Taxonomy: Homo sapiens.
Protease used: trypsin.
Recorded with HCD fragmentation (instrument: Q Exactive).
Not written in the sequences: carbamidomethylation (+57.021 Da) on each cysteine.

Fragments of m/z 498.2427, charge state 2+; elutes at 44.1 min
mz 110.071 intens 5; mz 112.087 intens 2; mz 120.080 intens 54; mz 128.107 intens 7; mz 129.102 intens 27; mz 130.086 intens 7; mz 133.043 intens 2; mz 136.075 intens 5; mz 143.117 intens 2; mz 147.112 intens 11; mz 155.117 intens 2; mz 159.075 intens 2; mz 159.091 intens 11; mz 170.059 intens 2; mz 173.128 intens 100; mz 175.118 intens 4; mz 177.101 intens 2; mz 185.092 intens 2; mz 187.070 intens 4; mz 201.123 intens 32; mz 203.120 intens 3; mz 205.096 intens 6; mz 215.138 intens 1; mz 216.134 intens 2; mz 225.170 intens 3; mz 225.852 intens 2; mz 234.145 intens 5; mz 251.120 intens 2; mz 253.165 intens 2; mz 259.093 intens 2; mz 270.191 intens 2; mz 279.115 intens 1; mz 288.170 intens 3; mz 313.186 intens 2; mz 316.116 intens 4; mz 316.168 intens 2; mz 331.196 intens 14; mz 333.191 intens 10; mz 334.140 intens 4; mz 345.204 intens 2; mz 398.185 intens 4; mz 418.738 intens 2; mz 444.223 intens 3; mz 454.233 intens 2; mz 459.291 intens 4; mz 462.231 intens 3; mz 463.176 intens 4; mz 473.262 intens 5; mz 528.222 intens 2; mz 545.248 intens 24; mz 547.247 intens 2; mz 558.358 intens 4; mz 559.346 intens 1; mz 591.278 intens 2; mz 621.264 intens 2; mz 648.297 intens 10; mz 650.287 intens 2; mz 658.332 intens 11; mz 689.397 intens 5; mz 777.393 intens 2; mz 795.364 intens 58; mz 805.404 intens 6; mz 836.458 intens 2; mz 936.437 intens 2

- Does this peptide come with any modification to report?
  Nope.

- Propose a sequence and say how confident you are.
  TVFGEEWK
Confidence: 0.99
Competing matches: none found

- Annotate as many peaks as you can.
  y1+ +K (147.112); y2+ +W (333.191); y3+ +E (462.231); y4+ +E (591.278); y5+ +G (648.297); y6+ +F (795.364); y6++ (398.185); b2+ +TV (201.123); y1-H2O+ (129.102); y1-NH3+ (130.086); y2-NH3+ (316.168); y3-H2O+ (444.223); a2+ (173.128); int. GE-CO (159.075); int. FG-CO (177.101); int. GE (187.070); int. FG (205.096); int. EE (259.093); int. FGE (334.140); imm(F) (120.080); imm(W) (159.091)

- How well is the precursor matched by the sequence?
  Theoretical m/z 498.2453; mass error -5.2 ppm.

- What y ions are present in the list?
  y1, y2, y3, y4, y5 and y6.